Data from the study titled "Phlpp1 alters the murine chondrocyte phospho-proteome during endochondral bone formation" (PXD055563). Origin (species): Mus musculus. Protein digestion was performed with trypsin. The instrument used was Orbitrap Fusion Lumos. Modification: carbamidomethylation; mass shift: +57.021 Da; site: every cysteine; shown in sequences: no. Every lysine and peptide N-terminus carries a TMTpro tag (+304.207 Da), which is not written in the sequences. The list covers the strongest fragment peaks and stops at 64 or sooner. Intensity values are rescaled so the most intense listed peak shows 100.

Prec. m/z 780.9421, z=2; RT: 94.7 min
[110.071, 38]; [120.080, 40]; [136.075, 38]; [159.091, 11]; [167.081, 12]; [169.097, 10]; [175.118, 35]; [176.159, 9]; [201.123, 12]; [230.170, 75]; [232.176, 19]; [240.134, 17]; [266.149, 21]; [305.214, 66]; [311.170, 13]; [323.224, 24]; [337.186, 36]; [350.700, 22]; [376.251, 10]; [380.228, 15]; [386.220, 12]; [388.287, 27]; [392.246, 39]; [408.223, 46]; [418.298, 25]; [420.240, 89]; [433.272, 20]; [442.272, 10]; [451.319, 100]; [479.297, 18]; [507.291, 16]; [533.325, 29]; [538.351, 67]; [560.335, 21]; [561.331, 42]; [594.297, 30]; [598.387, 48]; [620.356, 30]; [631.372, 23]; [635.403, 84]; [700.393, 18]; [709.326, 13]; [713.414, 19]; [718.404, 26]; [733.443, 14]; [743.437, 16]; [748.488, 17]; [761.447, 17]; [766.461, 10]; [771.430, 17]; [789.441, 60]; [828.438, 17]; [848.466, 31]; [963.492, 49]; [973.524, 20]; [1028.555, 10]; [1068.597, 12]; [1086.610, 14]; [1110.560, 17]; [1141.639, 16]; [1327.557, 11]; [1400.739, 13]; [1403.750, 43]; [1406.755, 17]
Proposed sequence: DSIIN[Deamidated]DFK
ID confidence: medium
Close rivals: DISIN[Deamidated]DFK, very low
These differ by one swap of neighbours.
Precursor neutral mass: 1559.870 Da
Fragment annotation for the leading candidate: 451.319 y1, 598.387 y2, 713.414 y3, 828.438 y4, 1141.639 y7, 420.240 b1, 620.356 b3, 733.443 b4, 848.466 b5, 963.492 b6, 1110.560 b7, 392.246 a1, 120.080 Imm-F, 305.214 tag ion